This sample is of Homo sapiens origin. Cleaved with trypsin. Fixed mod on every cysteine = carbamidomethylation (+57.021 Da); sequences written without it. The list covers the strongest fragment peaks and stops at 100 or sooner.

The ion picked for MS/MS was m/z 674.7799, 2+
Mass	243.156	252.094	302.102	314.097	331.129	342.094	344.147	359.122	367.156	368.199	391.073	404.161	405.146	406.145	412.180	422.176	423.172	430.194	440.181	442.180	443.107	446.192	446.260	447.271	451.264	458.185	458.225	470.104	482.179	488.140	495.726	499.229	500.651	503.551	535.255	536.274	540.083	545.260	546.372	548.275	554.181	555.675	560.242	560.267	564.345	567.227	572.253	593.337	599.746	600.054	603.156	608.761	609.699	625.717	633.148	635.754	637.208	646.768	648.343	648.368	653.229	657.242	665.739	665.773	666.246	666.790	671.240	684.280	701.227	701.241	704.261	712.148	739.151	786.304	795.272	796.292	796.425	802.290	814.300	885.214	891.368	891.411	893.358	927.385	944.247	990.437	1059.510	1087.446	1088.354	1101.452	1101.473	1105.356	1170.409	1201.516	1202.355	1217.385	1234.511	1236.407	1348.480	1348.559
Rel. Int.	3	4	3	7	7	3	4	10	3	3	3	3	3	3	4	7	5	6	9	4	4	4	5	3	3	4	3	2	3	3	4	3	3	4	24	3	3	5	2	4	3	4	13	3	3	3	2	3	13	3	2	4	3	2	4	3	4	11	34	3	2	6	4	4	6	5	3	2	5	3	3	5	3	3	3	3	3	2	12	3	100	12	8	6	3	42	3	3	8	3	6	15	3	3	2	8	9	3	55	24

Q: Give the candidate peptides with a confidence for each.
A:
1) GGDEVY(+79.97)LLCDK (near certain, 99%)

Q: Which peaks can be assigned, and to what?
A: a4 at 331.129, int(DEV) at 344.147, b4 at 359.122, y3-H2O at 404.161, y3-NH3 at 405.146, y3 at 422.176, a5 at 430.194, b5-H2O at 440.181, y6 2+ at 446.192, b5 at 458.185, y7 2+ at 495.726, y4 at 535.255, y8 2+ at 560.242, y9-H2O 2+ at 608.761, y5 at 648.343, precursor-H2O 2+ at 665.773, b6 at 701.227, a7 at 786.304, b7-H2O at 796.292, b7 at 814.300, y6 at 891.368, b8 at 927.385, y7 at 990.437, y8-H2O at 1101.473, y9 at 1234.511, precursor at 1348.559

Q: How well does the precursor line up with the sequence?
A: The theoretical m/z is 674.7782, which gives an error of +2.6 ppm.

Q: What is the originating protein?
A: Nuclear factor NF-kappa-B p100 subunit (NFKB2, Q00653), residues 242 to 252.

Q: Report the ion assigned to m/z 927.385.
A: For m/z 927.385, the assignment is b8: the first 8 residues (GGDEVYLL), charge 1+.